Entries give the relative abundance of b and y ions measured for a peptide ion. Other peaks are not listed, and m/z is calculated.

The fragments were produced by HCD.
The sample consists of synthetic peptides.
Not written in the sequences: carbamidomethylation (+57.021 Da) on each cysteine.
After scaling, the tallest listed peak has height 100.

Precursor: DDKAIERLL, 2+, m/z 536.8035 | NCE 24
1) (132.102, 7) = y1+
2) (231.061, 3) = b2+
3) (245.186, 7) = y2+
4) (359.156, 16) = b3+
5) (401.287, 8) = y3+
6) (414.714, 12) = b7++
7) (421.777, 73) = y7++
8) (430.193, 33) = b4+
9) (471.256, 31) = b8++
10) (479.290, 100) = y8++
11) (530.330, 34) = y4+
12) (543.277, 15) = b5+
13) (643.414, 48) = y5+
14) (672.320, 3) = b6+
15) (714.451, 66) = y6+
16) (828.421, 6) = b7+
17) (842.546, 2) = y7+
18) (941.505, 2) = b8+

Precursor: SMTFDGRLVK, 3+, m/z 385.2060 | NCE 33
1) (147.113, 29) = y1+
2) (219.080, 13) = b2+
3) (246.181, 5) = y2+
4) (286.698, 16) = y5++
5) (320.127, 2) = b3+
6) (344.211, 7) = y6++
7) (359.265, 2) = y3+
8) (417.745, 21) = y7++
9) (468.269, 18) = y8++
10) (515.366, 1) = y4+
11) (533.789, 1) = y9++
12) (572.388, 46) = y5+
13) (687.415, 100) = y6+
14) (834.483, 20) = y7+
15) (908.429, 1) = b8+
16) (935.531, 4) = y8+

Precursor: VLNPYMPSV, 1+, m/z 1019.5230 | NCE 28
1) (205.118, 4) = y2+
2) (213.160, 12) = b2+
3) (302.171, 86) = y3+
4) (327.203, 59) = b3+
5) (424.255, 25) = b4+
6) (433.212, 52) = y4+
7) (587.319, 79) = b5+
8) (693.328, 70) = y6+
9) (718.359, 100) = b6+
10) (807.371, 8) = y7+
11) (815.412, 4) = b7+

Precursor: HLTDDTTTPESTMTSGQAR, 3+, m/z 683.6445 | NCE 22
1) (175.119, 2) = y1+
2) (431.236, 5) = y4+
3) (518.268, 9) = y5+
4) (556.249, 2) = b10++
5) (582.769, 33) = y11++
6) (619.316, 21) = y6+
7) (633.293, 5) = y12++
8) (683.817, 100) = y13++
9) (750.356, 9) = y7+
10) (766.333, 6) = b14++
11) (784.347, 3) = b7+
12) (851.404, 3) = y8+
13) (885.395, 26) = b8+
14) (938.436, 7) = y9+
15) (1067.479, 2) = y10+
16) (1111.490, 5) = b10+
17) (1164.531, 9) = y11+
18) (1299.570, 2) = b12+

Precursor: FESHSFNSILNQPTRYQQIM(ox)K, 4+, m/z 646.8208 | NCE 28
1) (147.113, 4) = y1+
2) (277.118, 3) = b2+
3) (294.148, 8) = y2+
4) (394.210, 3) = y9+++
5) (407.232, 3) = y3+
6) (425.180, 4) = b7++
7) (468.696, 15) = b8++
8) (501.209, 2) = b4+
9) (512.605, 3) = y12+++
10) (525.238, 7) = b9++
11) (588.241, 3) = b5+
12) (590.811, 58) = y9++
13) (638.801, 9) = b11++
14) (654.840, 17) = y10++
15) (702.831, 4) = b12++
16) (711.862, 74) = y11++
17) (735.310, 3) = b6+
18) (764.378, 6) = b19+++
19) (768.404, 100) = y12++
20) (770.055, 4) = y19+++
21) (813.069, 3) = y20+++
22) (813.390, 3) = b20+++
23) (824.946, 11) = y13++
24) (849.353, 8) = b7+
25) (868.462, 10) = y14++
26) (936.385, 34) = b8+
27) (1049.469, 13) = b9+
28) (1162.553, 3) = b10+
29) (1180.614, 3) = y9+

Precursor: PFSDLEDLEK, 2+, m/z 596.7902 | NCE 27
1) (147.113, 7) = y1+
2) (245.128, 33) = b2+
3) (276.155, 4) = y2+
4) (332.160, 7) = b3+
5) (389.239, 10) = y3+
6) (447.187, 9) = b4+
7) (504.266, 6) = y4+
8) (548.264, 2) = y9++
9) (633.309, 7) = y5+
10) (689.314, 2) = b6+
11) (746.393, 12) = y6+
12) (804.341, 9) = b7+
13) (861.420, 12) = y7+
14) (917.425, 2) = b8+
15) (948.452, 100) = y8+
16) (1046.468, 3) = b9+
17) (1095.520, 49) = y9+

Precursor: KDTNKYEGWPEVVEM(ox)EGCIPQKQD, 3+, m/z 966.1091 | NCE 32
1) (244.129, 6) = b2+
2) (262.103, 10) = y2+
3) (308.158, 3) = y5++
4) (345.177, 2) = b3+
5) (390.198, 34) = y3+
6) (518.257, 5) = y4+
7) (587.315, 8) = b5+
8) (610.291, 3) = b10++
9) (615.310, 100) = y5+
10) (674.812, 8) = b11++
11) (724.346, 13) = b12++
12) (728.394, 8) = y6+
13) (750.378, 3) = b6+
14) (773.880, 3) = b13++
15) (838.402, 3) = b14++
16) (879.421, 8) = b7+
17) (888.424, 4) = y7+
18) (936.442, 5) = b8+
19) (945.446, 7) = y8+
20) (976.441, 3) = b16++
21) (1122.521, 27) = b9+